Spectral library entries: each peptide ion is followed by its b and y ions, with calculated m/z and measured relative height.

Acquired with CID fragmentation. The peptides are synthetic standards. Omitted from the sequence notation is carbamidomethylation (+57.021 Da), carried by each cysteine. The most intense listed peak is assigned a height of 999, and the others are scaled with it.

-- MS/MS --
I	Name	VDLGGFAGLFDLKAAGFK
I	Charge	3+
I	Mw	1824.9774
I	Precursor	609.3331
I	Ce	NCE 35
Product m/z	Abundance	label
215.103	47	b2
247.142	7	y5^2+
294.181	9	y2
311.190	18	y6^2+
328.187	52	b3
351.203	6	y3
367.732	43	y7^2+
385.208	14	b4
422.240	10	y4
425.245	11	y8^2+
442.230	16	b5
493.277	31	y5
498.779	39	y9^2+
555.321	20	y10^2+
583.832	111	y11^2+
589.298	54	b6
619.351	80	y12^2+
621.372	12	y6
660.335	13	b7
667.361	4	b13^2+
692.885	104	y13^2+
717.357	19	b8
721.396	347	y14^2+
734.456	32	y7
738.398	11	b15^2+
749.906	999	y15^2+
806.448	489	y16^2+
830.441	22	b9
849.483	17	y8
863.962	421	y17^2+
977.509	10	b10
996.551	8	y9
1092.536	12	b11
1109.635	2	y10
1166.657	5	y11
1205.620	2	b12
1237.694	1	y12

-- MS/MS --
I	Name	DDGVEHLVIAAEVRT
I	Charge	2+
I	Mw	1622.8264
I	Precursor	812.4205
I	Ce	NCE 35
Product m/z	Abundance	label
231.061	6	b2
276.167	36	y2
288.083	47	b3
375.235	279	y3
380.222	36	y7^2+
387.151	33	b4
433.206	11	b8^2+
486.298	25	y9^2+
504.278	134	y4
516.194	31	b5
525.267	15	b10^2+
554.827	193	y10^2+
575.315	298	y5
619.349	111	y11^2+
625.307	79	b12^2+
646.352	717	y6
653.253	263	b6
668.883	17	y12^2+
674.841	13	b13^2+
697.394	916	y13^2+
752.891	657	b14^2+
754.907	522	y14^2+
759.436	999	y7
766.337	635	b7
858.504	901	y8
865.405	606	b8
971.588	525	y9
978.489	399	b9
1049.526	177	b10
1108.647	374	y10
1120.563	125	b11
1237.690	211	y11
1249.606	220	b12
1348.674	46	b13
1393.780	3	y13

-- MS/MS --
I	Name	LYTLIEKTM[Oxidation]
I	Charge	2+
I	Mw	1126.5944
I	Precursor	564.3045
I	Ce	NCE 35
Product m/z	Abundance	label
166.053	120	y1
267.101	192	y2
277.155	338	b2
319.165	15	y5^2+
378.202	283	b3
395.196	276	y3
426.231	136	y7^2+
431.258	59	b7^2+
481.781	144	b8^2+
491.286	275	b4
524.238	999	y4
604.370	315	b5
637.323	803	y5
733.413	157	b6
750.407	463	y6
851.454	839	y7
861.508	197	b7
962.556	255	b8
1014.518	11	y8

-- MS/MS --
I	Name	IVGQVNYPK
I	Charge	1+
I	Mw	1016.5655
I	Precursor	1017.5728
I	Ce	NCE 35
Product m/z	Abundance	label
398.240	70	b4
407.229	127	y3
497.308	107	b5
521.272	488	y4
611.351	112	b6
620.340	270	y5
748.399	79	y6
774.414	999	b7
805.420	597	y7
871.467	64	b8
904.489	88	y8